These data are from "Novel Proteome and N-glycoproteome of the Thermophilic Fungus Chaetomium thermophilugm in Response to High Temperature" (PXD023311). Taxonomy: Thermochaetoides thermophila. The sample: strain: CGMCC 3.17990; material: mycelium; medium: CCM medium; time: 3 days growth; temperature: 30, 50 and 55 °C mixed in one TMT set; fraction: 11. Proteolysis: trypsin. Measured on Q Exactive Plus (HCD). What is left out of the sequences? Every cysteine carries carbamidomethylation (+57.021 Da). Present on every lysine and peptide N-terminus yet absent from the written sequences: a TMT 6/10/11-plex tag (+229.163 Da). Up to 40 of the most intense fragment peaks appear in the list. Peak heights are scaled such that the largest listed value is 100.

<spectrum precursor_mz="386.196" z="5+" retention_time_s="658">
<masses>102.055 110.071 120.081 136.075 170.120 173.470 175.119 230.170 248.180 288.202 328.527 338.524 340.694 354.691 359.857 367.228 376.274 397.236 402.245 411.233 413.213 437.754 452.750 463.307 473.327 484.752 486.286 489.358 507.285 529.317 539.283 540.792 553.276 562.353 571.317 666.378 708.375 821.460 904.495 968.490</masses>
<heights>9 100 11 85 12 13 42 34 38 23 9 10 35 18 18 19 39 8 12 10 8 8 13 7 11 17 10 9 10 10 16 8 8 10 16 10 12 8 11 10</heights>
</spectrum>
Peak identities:
| m/z | ion |
|---|---|
| 110.071 | imm H |
| 136.075 | imm Y |
| 175.119 | y1 |
| 230.170 | whole tag |
| 288.202 | y2 |
| 367.228 | b1 |
| 354.691 | b4^2 |
| 484.752 | b6^2 |
| 571.317 | b3 |
| 402.245 | y3 |
| 708.375 | b4 |
| 120.081 | imm F |
| 904.495 | b6-CH4SO |
| 411.233 | b5^2 |
| 968.490 | b6 |
| 102.055 | imm E |
| 553.276 | b7^2 |
| 821.460 | b5 |
Candidate: HFGHLM(ox)HYGEANIR (prob. 0.99)
Elemental formula: C83[13C]4H128N25[15N]O22S
Explained intensity: 59%
Bonds covered: 9 of 13
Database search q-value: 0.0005
Protein match: 26S proteasome regulatory subunit RPN1 (CTHT_0033320, G0S5K9)
Location: 666-679
Measured neutral mass: 1925.944 Da
Residues whose order the peaks leave open: F2-G3, Y8-A11